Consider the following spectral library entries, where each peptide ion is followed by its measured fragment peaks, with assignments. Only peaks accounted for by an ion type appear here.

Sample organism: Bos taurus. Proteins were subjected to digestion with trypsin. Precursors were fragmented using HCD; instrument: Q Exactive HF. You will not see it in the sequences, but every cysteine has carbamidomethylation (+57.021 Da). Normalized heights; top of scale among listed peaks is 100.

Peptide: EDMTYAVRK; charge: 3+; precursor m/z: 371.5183
147.113 32 y(1)
227.066 19 b(2)-H2O
303.214 16 y(2)
318.696 18 y(5)++
369.219 18 y(6)++
402.284 34 y(3)
473.319 100 y(4)
636.385 49 y(5)
737.427 29 y(6)
Est. probability: 99%